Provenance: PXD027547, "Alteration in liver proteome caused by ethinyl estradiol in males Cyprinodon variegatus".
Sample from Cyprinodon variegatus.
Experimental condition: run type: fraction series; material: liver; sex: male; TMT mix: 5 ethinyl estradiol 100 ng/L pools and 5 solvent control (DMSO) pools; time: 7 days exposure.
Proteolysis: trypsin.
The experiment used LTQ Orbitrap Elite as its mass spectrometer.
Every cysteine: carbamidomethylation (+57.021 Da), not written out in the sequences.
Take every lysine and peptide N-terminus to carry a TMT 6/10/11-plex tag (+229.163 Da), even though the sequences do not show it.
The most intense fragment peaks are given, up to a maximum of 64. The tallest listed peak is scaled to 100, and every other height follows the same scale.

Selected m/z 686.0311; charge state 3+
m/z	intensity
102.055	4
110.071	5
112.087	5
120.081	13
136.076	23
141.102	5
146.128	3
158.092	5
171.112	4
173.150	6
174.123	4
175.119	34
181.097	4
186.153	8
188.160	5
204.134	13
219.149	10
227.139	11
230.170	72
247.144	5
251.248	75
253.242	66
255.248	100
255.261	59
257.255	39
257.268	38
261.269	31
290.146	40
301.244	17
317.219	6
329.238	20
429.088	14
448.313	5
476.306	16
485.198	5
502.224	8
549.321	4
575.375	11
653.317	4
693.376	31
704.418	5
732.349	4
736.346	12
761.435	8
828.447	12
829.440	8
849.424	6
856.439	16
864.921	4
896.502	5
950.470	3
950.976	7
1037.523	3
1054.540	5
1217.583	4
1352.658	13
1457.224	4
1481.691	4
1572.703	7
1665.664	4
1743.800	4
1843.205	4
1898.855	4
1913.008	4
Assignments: y1 +R at 175.119 | y2 +D at 290.146 | y4 +PD at 502.224 | y10 at 1352.658 | b1 +V at 329.238 | b2 +F at 476.306 | b3 +V at 575.375 | b4 +E at 704.418 | b5 +G at 761.435 | y1-NH3 at 158.092 | y4-NH3 at 485.198 | y11-H2O^2 at 732.349 | a1 at 301.244 | a2 at 448.313 | E immonium at 102.055 | R-NH3 immonium at 112.087 | F immonium at 120.081 | Y immonium at 136.076 | tag ion at 230.170
Possible peptides:
#1 VFVEGYESGKPDDR | confident, 99%
Modifications: only the fixed ones | Mass error: +1.8 ppm | Bond coverage: 8 of 13 | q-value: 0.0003 | Organism: Cyprinodon variegatus | Measured neutral mass: 2055.071 Da | Order not fixed by the main ion series: Y6-K10, P11-D12